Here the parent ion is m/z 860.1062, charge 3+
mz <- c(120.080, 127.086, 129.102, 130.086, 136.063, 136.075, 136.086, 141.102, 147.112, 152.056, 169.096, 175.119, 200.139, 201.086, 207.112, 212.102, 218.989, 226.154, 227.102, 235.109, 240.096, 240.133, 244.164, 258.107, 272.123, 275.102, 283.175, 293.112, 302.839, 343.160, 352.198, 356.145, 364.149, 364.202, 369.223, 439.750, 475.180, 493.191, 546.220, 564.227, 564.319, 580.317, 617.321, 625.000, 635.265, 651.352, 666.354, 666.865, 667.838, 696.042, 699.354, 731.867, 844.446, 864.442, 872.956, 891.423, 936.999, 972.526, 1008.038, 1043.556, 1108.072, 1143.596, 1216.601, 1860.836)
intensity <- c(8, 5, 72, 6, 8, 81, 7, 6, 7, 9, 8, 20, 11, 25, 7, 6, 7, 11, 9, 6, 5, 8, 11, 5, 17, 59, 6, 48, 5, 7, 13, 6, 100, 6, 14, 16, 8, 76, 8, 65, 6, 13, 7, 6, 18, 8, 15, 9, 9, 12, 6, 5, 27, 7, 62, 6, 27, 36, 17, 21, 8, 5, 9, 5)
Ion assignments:
* 175.119 = y1+
* 369.223 = y3+
* 580.317 = y5+
* 651.352 = y6+
* 439.750 = y8++
* 617.321 = y11++
* 667.838 = y12++
* 731.867 = y13++
* 844.446 = y15++
* 872.956 = y16++
* 936.999 = y17++
* 972.526 = y18++
* 1008.038 = y19++
* 1043.556 = y20++
* 1108.072 = y21++
* 1143.596 = y22++
* 293.112 = b2+
* 364.149 = b3+
* 493.191 = b4+
* 564.227 = b5+
* 635.265 = b6+
* 891.423 = b9+
* 352.198 = y3-NH3+
* 1216.601 = y11-NH3+
* 864.442 = y16-NH3++
* 275.102 = b2-H2O+
* 475.180 = b4-H2O+
* 546.220 = b5-H2O+
* 141.102 = internal-AP-CO
* 169.096 = internal-AP
* 200.139 = internal-AK
* 201.086 = internal-AE
* 207.112 = internal-YA-CO
* 212.102 = internal-PN
* 226.154 = internal-PK
* 227.102 = internal-PE
* 235.109 = internal-YA
* 272.123 = internal-AEA
* 283.175 = internal-KGP
* 343.160 = internal-AEAA
* 356.145 = internal-PEE
* 136.075 = imm(Y)
Possible identities:
- (+42.01)-SYAEAAAKGPKQTPEEARAPNPPR, confident
Error: +1.2 ppm
Backbone bonds with an ion: 16 of 23
Observed mass: 2577.297 Da

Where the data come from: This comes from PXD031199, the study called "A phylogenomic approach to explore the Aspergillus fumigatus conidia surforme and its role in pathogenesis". Sample conditions: material: conidial surface peptides (trypsin shaving); medium: potato dextrose agar. The proteins had been digested by trypsin. The data come from Q Exactive HF.